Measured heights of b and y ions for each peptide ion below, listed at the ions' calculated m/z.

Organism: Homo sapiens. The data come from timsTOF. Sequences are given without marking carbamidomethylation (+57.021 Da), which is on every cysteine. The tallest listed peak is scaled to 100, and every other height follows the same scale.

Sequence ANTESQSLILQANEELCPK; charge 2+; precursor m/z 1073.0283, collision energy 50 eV
<pre>
631.268 Th, 62 <b6>
646.323 Th, 24 <y5>
775.365 Th, 100 <y6>
831.384 Th, 69 <b8>
944.468 Th, 75 <b9>
1088.504 Th, 13 <y9>
1185.611 Th, 69 <b11>
1201.588 Th, 45 <y10>
1314.672 Th, 41 <y11>
</pre>

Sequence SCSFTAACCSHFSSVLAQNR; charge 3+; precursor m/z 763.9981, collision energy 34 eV
<pre>
248.070 Th, 37 <b2>
289.162 Th, 46 <y2>
335.102 Th, 34 <b3>
417.220 Th, 28 <y3>
482.170 Th, 27 <b4>
488.258 Th, 33 <y4>
583.218 Th, 42 <b5>
601.342 Th, 67 <y5>
623.320 Th, 95 <y11(2+)>
635.226 Th, 53 <b11(2+)>
654.255 Th, 28 <b6>
700.410 Th, 30 <y6>
703.336 Th, 38 <y12(2+)>
725.292 Th, 20 <b7>
783.351 Th, 57 <y13(2+)>
787.442 Th, 28 <y7>
818.870 Th, 75 <y14(2+)>
854.388 Th, 27 <y15(2+)>
874.474 Th, 42 <y8>
904.912 Th, 38 <y16(2+)>
978.446 Th, 29 <y17(2+)>
1021.543 Th, 47 <y9>
1021.962 Th, 100 <y18(2+)>
1158.601 Th, 30 <y10>
1245.633 Th, 23 <y11>
</pre>

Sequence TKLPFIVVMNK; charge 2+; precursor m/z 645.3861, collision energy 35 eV
<pre>
230.150 Th, 26 <b2>
261.156 Th, 43 <y2>
343.234 Th, 57 <b3>
392.196 Th, 89 <y3>
440.287 Th, 39 <b4>
491.265 Th, 61 <y4>
587.355 Th, 71 <b5>
590.333 Th, 100 <y5>
703.417 Th, 74 <y6>
799.508 Th, 36 <b7>
850.486 Th, 24 <y7>
947.538 Th, 90 <y8>
1060.622 Th, 28 <y9>
1143.659 Th, 66 <b10>
</pre>

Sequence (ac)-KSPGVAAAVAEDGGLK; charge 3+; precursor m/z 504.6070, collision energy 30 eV
<pre>
260.197 Th, 34 <y2>
374.240 Th, 69 <y4>
465.748 Th, 100 <y10(2+)>
489.267 Th, 66 <y5>
512.277 Th, 63 <b11(2+)>
579.312 Th, 85 <y13(2+)>
582.325 Th, 32 <b6>
627.838 Th, 61 <y14(2+)>
671.354 Th, 71 <y15(2+)>
689.346 Th, 81 <y7>
930.489 Th, 34 <y10>
1157.616 Th, 41 <y13>
</pre>

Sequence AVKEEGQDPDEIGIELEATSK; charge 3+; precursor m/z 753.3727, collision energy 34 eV
<pre>
406.230 Th, 38 <y4>
429.204 Th, 52 <b8(2+)>
530.798 Th, 69 <y10(2+)>
535.243 Th, 31 <b10(2+)>
535.272 Th, 21 <y5>
557.293 Th, 26 <b5>
599.765 Th, 33 <b11(2+)>
648.356 Th, 30 <y6>
656.307 Th, 35 <b12(2+)>
684.818 Th, 40 <b13(2+)>
701.359 Th, 20 <y13(2+)>
741.360 Th, 29 <b14(2+)>
742.373 Th, 23 <b7>
777.399 Th, 57 <y7>
805.881 Th, 49 <b15(2+)>
857.400 Th, 31 <b8>
890.483 Th, 29 <y8>
947.504 Th, 100 <y9>
954.453 Th, 29 <b9>
1060.589 Th, 24 <y10>
1069.480 Th, 37 <b10>
1094.037 Th, 33 <y20(2+)>
1189.631 Th, 12 <y11>
1198.522 Th, 7 <b11>
1368.628 Th, 13 <b13>
</pre>

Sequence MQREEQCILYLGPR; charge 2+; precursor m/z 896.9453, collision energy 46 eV
<pre>
416.207 Th, 63 <b3>
442.277 Th, 97 <y4>
605.341 Th, 47 <y5>
674.293 Th, 49 <b5>
718.425 Th, 36 <y6>
831.509 Th, 100 <y7>
962.382 Th, 53 <b7>
1119.598 Th, 66 <y9>
1248.641 Th, 53 <y10>
</pre>

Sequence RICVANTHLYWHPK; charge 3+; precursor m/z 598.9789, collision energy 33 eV
<pre>
381.224 Th, 49 <y3>
476.743 Th, 83 <b8(2+)>
529.292 Th, 88 <b4>
533.285 Th, 63 <b9(2+)>
541.283 Th, 100 <y8(2+)>
567.304 Th, 27 <y4>
598.304 Th, 41 <y9(2+)>
600.329 Th, 48 <b5>
614.816 Th, 19 <b10(2+)>
707.856 Th, 34 <b11(2+)>
714.372 Th, 53 <b6>
776.385 Th, 30 <b12(2+)>
815.419 Th, 45 <b7>
843.451 Th, 7 <y6>
980.510 Th, 24 <y7>
</pre>

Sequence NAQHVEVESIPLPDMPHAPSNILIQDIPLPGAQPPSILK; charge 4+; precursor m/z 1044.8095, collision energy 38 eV
<pre>
497.733 Th, 87 <b9(2+)>
504.298 Th, 100 <y10(2+)>
550.273 Th, 52 <b5>
554.275 Th, 73 <b10(2+)>
557.366 Th, 36 <y5>
602.801 Th, 91 <b11(2+)>
609.366 Th, 97 <y12(2+)>
654.419 Th, 72 <y6>
665.908 Th, 92 <y13(2+)>
765.383 Th, 72 <b14(2+)>
782.477 Th, 47 <y7>
879.430 Th, 83 <b16(2+)>
907.427 Th, 66 <b8>
910.536 Th, 9 <y9>
994.459 Th, 83 <b9>
1007.588 Th, 44 <y10>
1075.520 Th, 65 <b20(2+)>
1107.543 Th, 47 <b10>
1189.084 Th, 55 <b22(2+)>
1217.725 Th, 27 <y12>
1302.168 Th, 44 <b24(2+)>
1423.711 Th, 89 <b26(2+)>
1480.253 Th, 60 <b27(2+)>
</pre>

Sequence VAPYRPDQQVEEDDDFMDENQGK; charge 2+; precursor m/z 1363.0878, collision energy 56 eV
<pre>
332.193 Th, 100 <y3>
575.278 Th, 58 <y5>
587.330 Th, 95 <b5>
799.410 Th, 100 <b7>
968.414 Th, 89 <y8>
1154.595 Th, 51 <b10>
</pre>

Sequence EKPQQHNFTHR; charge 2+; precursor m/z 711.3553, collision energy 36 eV
<pre>
413.226 Th, 67 <y3>
483.256 Th, 70 <b4>
560.294 Th, 54 <y4>
611.315 Th, 100 <b5>
674.337 Th, 71 <y5>
811.396 Th, 83 <y6>
939.454 Th, 17 <y7>
1164.566 Th, 32 <y9>
</pre>

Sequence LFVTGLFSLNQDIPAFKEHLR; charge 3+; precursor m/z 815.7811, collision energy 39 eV
<pre>
360.228 Th, 70 <b3>
499.283 Th, 95 <y8(2+)>
554.305 Th, 100 <y4>
555.825 Th, 97 <y9(2+)>
682.399 Th, 48 <y5>
790.931 Th, 96 <y13(2+)>
834.447 Th, 73 <y14(2+)>
865.482 Th, 43 <b8>
907.981 Th, 65 <y15(2+)>
993.034 Th, 70 <y17(2+)>
997.558 Th, 88 <y8>
1043.558 Th, 50 <y18(2+)>
1093.092 Th, 48 <y19(2+)>
1110.642 Th, 68 <y9>
1225.669 Th, 46 <y10>
</pre>

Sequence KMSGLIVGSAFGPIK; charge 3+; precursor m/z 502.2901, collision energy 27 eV
<pre>
202.602 Th, 8 <b4(2+)>
357.250 Th, 54 <y3>
517.280 Th, 67 <b5>
561.340 Th, 68 <y5>
630.364 Th, 62 <b6>
632.377 Th, 40 <y6>
776.430 Th, 100 <y8>
875.499 Th, 62 <y9>
</pre>

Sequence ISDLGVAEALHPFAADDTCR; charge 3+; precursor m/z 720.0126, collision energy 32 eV
<pre>
316.150 Th, 36 <b3>
429.234 Th, 31 <b4>
595.256 Th, 83 <y10(2+)>
656.361 Th, 33 <b7>
666.251 Th, 57 <y5>
751.838 Th, 100 <y13(2+)>
787.357 Th, 42 <y14(2+)>
804.407 Th, 25 <b16(2+)>
808.325 Th, 40 <y7>
836.891 Th, 34 <y15(2+)>
856.441 Th, 45 <b9>
865.402 Th, 74 <y16(2+)>
921.944 Th, 40 <y17(2+)>
979.457 Th, 25 <y18(2+)>
1022.973 Th, 53 <y19(2+)>
1052.447 Th, 32 <y9>
1189.505 Th, 20 <y10>
</pre>